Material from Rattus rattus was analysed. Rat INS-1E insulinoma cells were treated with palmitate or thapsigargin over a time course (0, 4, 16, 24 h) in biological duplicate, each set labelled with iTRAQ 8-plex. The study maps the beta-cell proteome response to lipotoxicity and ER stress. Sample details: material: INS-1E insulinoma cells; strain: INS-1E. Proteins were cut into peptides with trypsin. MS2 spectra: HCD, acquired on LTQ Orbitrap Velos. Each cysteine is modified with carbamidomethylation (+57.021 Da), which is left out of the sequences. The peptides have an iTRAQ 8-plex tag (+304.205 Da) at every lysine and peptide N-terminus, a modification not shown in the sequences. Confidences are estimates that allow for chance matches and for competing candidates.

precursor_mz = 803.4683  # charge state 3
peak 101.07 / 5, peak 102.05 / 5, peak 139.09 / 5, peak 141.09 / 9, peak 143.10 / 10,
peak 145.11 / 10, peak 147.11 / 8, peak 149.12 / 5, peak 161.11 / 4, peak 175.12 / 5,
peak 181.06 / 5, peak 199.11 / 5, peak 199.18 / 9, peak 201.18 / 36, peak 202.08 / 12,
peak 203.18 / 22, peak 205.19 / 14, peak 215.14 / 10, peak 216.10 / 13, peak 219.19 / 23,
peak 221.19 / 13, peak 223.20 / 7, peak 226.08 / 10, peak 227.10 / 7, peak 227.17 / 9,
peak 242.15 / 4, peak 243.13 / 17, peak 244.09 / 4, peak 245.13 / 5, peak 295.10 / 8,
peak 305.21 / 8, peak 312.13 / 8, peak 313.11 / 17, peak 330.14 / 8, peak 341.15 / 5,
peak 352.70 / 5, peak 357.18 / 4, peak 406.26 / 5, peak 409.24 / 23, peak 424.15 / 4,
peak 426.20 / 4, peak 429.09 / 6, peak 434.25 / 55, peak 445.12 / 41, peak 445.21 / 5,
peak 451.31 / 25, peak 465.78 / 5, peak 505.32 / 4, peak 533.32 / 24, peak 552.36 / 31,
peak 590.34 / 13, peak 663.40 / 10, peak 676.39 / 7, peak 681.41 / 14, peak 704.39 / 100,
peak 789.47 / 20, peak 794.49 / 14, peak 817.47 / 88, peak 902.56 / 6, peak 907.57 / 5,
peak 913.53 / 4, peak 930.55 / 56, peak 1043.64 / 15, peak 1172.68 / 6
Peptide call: EVGNLLLENSQLLETK
Confidence: near certain
Modified residues: only the fixed ones
Theoretical neutral mass: 2407.3784 Da
Error: +2.0 ppm
Matched intensity: 67%
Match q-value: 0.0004
Protein match: C-Jun-amino-terminal kinase-interacting protein 3 (Mapk8ip3, E9PSK7)
Observed mass: 2407.383 Da
Ion assignments:
* 101.07 = imm Q
* 102.05 = imm E
* 199.18 = internal-LL-CO
* 202.08 = internal-NS
* 215.14 = internal-LE-CO
* 216.10 = internal-SQ
* 226.08 = internal-EN-H2O
* 227.17 = internal-LL
* 242.15 = internal-QL
* 243.13 = internal-LE
* 244.09 = internal-EN
* 305.21 = intact tag
* 312.13 = internal-NSQ-H2O
* 330.14 = internal-NSQ
* 357.18 = internal-LEN
* 406.26 = a1
* 434.25 = b1
* 451.31 = y1
* 505.32 = a2
* 533.32 = b2
* 552.36 = y2
* 590.34 = b3
* 663.40 = y3-H2O
* 676.39 = a4
* 681.41 = y3
* 704.39 = b4
* 789.47 = a5
* 794.49 = y4
* 817.47 = b5
* 902.56 = a6
* 907.57 = y5
* 913.53 = b6-NH3
* 930.55 = b6
* 1043.64 = b7
* 1172.68 = b8